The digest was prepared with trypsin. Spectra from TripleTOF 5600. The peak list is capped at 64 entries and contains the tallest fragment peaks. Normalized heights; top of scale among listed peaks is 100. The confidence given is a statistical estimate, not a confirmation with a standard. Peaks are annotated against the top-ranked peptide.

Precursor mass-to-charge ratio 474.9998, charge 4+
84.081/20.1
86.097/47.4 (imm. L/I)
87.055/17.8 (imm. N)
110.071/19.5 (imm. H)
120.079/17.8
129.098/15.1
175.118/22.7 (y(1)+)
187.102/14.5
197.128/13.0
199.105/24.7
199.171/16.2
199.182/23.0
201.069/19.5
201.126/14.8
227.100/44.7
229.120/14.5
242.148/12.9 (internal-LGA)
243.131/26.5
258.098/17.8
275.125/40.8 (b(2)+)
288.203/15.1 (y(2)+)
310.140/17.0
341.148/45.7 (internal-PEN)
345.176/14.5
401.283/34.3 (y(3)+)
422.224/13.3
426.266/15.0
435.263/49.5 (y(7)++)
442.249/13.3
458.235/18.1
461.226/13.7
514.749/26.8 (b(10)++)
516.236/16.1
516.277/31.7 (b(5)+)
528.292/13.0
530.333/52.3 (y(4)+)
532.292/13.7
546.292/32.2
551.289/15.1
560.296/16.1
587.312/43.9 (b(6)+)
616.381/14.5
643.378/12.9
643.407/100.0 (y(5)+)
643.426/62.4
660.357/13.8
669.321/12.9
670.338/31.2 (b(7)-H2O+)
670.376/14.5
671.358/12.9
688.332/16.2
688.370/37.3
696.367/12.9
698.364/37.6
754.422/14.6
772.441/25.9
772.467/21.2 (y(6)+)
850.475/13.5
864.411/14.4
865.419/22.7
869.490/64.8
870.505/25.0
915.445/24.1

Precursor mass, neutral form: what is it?
First m/z − 1.00728, then × 4: 1895.970 Da.

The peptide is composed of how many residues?
Residues: 17.

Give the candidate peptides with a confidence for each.
HHLGAATPENPEIELLR (firm)